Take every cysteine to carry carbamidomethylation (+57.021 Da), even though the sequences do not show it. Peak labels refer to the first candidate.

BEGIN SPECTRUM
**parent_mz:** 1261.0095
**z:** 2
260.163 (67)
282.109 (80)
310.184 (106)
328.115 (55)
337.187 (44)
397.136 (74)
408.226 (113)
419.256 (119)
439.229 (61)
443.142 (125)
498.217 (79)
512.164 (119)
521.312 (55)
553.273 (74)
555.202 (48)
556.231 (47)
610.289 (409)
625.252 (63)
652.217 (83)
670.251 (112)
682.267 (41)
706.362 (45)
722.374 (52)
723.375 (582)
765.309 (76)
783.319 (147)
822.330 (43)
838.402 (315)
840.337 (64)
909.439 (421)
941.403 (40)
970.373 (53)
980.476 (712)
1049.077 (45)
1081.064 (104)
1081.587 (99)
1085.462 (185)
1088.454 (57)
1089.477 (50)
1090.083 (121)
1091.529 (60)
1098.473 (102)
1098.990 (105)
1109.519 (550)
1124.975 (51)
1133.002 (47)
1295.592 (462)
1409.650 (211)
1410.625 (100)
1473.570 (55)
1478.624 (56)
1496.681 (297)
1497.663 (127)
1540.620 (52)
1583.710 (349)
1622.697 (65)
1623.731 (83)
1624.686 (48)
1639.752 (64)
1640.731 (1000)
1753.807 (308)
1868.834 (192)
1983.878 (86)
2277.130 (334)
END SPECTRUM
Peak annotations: no assignments
Sequences that fit: no peptide assigned
Precursor neutral mass: 2520.004 Da

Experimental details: Biological source: Homo sapiens. Digestion enzyme: trypsin. The mass spectrometer was Q Exactive HF-X. Fragment m/z values are singly charged equivalents where a charge could be assigned, and as recorded otherwise.